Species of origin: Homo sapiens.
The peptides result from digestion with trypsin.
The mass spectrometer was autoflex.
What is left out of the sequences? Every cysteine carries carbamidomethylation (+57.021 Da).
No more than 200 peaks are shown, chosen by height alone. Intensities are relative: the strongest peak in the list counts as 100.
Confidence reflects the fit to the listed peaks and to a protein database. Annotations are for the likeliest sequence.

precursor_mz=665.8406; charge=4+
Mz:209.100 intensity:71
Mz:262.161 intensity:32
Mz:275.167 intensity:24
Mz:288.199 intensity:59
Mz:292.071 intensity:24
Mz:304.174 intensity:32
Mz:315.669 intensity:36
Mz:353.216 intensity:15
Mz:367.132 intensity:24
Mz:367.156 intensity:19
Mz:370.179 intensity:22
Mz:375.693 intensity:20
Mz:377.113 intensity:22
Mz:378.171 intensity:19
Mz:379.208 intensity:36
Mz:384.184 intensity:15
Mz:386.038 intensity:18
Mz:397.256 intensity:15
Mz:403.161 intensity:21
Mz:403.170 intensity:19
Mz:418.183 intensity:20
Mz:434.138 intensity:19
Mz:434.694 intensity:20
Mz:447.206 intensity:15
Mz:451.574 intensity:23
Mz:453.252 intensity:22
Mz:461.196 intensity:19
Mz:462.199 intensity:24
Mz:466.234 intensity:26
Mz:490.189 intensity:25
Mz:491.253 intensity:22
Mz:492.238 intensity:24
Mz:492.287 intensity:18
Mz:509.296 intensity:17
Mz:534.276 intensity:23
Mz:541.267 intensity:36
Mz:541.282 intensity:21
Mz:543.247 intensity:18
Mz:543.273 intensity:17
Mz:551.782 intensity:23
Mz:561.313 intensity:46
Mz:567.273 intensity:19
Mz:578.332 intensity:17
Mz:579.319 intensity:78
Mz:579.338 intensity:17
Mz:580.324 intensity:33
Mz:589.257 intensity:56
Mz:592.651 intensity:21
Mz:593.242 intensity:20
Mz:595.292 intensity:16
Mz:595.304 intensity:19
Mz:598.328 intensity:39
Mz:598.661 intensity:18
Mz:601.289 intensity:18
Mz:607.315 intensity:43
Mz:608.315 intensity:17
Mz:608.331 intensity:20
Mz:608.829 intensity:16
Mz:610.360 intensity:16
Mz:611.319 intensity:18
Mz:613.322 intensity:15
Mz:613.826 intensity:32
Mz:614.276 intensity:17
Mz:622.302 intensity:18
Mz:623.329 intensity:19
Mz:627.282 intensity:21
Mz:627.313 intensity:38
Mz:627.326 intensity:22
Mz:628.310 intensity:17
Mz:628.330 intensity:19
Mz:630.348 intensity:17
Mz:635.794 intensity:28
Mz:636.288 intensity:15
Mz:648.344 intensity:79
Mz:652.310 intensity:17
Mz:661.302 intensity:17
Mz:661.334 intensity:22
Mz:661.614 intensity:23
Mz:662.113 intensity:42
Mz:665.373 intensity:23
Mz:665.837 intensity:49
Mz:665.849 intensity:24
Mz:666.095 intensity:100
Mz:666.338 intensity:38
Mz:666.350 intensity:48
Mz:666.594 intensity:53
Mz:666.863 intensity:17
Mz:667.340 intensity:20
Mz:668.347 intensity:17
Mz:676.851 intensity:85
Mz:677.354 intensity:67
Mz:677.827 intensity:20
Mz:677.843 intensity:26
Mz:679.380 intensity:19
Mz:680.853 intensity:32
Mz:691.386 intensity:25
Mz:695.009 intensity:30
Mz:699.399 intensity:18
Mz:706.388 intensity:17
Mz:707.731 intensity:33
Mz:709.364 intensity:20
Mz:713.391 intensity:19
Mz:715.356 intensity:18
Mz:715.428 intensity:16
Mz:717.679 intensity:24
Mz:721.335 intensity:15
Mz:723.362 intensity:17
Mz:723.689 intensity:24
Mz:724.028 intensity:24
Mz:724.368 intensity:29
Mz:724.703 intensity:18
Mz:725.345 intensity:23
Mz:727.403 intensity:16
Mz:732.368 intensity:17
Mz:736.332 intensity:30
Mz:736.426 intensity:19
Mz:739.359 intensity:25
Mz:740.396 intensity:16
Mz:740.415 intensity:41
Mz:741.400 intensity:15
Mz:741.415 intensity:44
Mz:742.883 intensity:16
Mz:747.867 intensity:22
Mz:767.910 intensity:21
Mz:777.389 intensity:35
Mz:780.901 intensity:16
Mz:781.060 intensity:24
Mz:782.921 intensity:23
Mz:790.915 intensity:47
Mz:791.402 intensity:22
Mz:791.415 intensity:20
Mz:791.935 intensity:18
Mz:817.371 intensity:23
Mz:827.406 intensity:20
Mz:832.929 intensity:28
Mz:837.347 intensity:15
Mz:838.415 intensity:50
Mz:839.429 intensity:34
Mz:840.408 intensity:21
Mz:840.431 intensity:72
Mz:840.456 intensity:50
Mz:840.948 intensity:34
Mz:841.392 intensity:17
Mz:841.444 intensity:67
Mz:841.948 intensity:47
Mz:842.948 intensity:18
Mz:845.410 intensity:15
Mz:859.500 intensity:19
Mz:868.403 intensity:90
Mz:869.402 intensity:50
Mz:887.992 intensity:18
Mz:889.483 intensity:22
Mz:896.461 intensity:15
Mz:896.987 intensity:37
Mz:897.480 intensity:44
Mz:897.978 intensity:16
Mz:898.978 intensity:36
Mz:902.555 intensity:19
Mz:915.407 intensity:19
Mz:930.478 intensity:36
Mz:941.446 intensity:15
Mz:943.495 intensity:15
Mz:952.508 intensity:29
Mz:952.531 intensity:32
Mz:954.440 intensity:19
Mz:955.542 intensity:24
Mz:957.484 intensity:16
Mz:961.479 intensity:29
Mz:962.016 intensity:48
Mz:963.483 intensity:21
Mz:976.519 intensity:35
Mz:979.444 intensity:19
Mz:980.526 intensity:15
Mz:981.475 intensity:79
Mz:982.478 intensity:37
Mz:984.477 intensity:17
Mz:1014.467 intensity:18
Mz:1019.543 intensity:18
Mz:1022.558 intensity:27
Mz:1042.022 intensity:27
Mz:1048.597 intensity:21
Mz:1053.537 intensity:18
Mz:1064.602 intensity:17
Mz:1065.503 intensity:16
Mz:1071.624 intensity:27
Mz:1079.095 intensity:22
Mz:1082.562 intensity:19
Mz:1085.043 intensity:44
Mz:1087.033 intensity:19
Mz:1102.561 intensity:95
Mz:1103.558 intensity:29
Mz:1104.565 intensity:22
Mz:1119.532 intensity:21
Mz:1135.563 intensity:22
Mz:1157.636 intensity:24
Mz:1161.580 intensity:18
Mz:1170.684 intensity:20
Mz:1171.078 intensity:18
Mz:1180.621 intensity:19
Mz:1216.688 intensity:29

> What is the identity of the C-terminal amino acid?
That is arginine (R).

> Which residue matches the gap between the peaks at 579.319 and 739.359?
The distance between the peaks is 160.040, which fits the residue mass of cysteine (C) with carbamidomethylation, 160.031.

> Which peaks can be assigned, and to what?
- 1102.561: y9
- 868.403: b8
- 676.851: y11(2+)
- 981.475: b9
- 579.319: b6
- 209.100: b2
- 677.354: y11(2+) isotope
- 288.199: y2
- 840.456: y14(2+)
- 869.402: b8 isotope
- 790.915: y13(2+)
- 561.313: b6-18
- 1085.043: y18(2+)
- 740.415: y6
- 598.328: y15(3+)
- 982.478: b9 isotope
- 896.987: y15(2+)
- 379.208: b4
- 580.324: b6 isotope
- 304.174: b3-18
- 613.826: y21(4+)
- 952.508: y16-18(2+)
- 1103.558: y9 isotope
- 739.359: b7
- 665.849: prec(4+)
- 451.574: y11(3+)
- 551.782: y9(2+)
- 370.179: b7(2+)
- 377.113: internal SCE
- 491.253: b9(2+)
- 661.334: prec-18(4+)
- 627.326: y5
- 1104.565: y9 2nd isotope
- 963.483: b9-18
- 840.408: a8
- 791.415: y13(2+) isotope
- 608.331: y10(2+)
- 887.992: y15-18(2+)
- 598.661: y15(3+) isotope
- 1161.580: y20-17(2+)
- 492.287: b5
- 723.362: b13(2+)
- 543.273: y9-17(2+)
- 732.368: y12-18(2+)
- 608.829: y10(2+) isotope
- 957.484: y8-17
- 721.335: b7-18

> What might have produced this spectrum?
HAIGLSCELVVEHIQSFLHSDIR
Estimated confidence: very high, 99%
Runners-up: none in contention